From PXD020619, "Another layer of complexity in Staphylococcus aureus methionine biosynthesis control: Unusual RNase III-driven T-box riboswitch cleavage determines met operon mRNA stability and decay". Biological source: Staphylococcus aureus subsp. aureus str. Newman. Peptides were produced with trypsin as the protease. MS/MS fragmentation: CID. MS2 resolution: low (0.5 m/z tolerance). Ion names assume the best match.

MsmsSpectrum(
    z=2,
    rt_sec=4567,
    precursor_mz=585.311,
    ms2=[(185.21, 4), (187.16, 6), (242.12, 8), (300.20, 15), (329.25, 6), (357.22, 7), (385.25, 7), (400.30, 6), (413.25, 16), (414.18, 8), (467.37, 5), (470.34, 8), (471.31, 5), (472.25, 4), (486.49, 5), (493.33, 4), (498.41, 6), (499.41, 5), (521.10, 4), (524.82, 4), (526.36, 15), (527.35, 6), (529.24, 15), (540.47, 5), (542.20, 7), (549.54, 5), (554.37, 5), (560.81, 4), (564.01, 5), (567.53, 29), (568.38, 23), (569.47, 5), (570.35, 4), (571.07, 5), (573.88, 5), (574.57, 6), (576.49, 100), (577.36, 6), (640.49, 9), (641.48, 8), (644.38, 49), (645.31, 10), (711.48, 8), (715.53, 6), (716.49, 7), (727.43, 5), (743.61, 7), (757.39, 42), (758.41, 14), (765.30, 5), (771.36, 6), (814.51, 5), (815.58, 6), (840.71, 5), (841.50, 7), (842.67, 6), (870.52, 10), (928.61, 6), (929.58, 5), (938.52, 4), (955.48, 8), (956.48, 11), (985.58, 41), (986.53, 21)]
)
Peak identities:
242.12: y(2) +SK[Label:13C(6)15N(2)]
329.25: y(3) +S
400.30: y(4) +A
529.24: y(5) +E
644.38: y(6) +D
757.39: y(7) +I
870.52: y(8) +L
985.58: y(9) +D
493.33: y(9)++
185.21: b(2) +AI
300.20: b(3) +D
413.25: b(4) +L
526.36: b(5) +I
841.50: b(8) +DEA
928.61: b(9) +S
385.25: a(4)
498.41: a(5)
576.49: precursor-H2O++
527.35: b(5) isotope
645.31: y(6) isotope
758.41: y(7) isotope
929.58: b(9) isotope
986.53: y(9) isotope
What it could be:
* AIDLIDEASSK[Label:13C(6)15N(2)] (prob. 0.99)
Modified residues: a heavy SILAC label on K11; Calculated monoisotopic mass: 1168.6067 Da; Explained intensity: 60%; Bonds covered: 8 of 10; Protein's organism: Staphylococcus aureus; Order not fixed by the main ion series: A1-I2, S10-K11